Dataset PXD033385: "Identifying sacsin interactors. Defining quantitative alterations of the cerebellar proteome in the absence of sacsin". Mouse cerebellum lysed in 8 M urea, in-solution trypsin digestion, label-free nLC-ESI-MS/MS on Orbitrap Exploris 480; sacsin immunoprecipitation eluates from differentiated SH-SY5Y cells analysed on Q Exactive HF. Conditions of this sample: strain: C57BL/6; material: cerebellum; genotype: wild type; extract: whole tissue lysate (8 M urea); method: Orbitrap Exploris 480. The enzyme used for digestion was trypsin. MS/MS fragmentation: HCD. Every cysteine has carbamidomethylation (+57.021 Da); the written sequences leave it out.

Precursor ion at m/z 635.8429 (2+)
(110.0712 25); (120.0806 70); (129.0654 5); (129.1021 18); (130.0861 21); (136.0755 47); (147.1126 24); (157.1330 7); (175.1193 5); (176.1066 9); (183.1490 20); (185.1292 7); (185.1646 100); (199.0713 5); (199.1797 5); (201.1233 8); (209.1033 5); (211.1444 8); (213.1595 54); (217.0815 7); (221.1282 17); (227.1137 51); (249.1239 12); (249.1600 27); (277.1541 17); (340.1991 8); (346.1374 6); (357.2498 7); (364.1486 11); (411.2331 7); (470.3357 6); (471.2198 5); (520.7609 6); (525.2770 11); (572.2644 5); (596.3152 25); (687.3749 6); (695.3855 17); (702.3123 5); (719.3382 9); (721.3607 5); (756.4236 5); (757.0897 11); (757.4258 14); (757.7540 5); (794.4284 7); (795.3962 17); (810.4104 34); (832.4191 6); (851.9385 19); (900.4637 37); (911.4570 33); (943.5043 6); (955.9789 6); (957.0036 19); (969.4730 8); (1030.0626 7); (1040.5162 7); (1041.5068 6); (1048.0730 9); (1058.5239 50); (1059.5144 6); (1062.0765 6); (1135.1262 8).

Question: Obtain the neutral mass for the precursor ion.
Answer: Take the m/z, subtract 1.00728, multiply what remains by 2, and you get 1269.671 Da.

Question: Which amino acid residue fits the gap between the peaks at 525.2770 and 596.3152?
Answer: Delta = 71.0382; match: alanine (A) (residue mass 71.0371).

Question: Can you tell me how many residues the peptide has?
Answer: Peptide length = 12 residues.

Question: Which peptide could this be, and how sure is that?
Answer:
#1 LVFTDVANAIHA (high)

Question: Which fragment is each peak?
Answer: y(2)+ = 227.11 | y(3)+ = 340.20 | y(4)+ = 411.23 | y(5)+ = 525.28 | y(6)+ = 596.32 | y(7)+ = 695.39 | y(8)+ = 810.41 | y(9)+ = 911.46 | y(10)+ = 1058.52 | b(2)+ = 213.16 | y(2)-H2O+ = 209.10 | y(10)-H2O+ = 1040.52 | y(10)-NH3+ = 1041.51 | y(10)-H2O++ = 520.76 | a(2)+ = 185.16 | int. AI-CO = 157.13 | int. AI = 185.13 | int. TD-H2O = 199.07 | int. TD = 217.08 | int. FT-CO = 221.13 | int. FT = 249.12 | int. FTD-H2O = 346.14 | int. FTD = 364.15 | imm(H) = 110.07 | imm(F) = 120.08

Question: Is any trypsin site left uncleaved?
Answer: There are none.

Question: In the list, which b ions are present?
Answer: b2.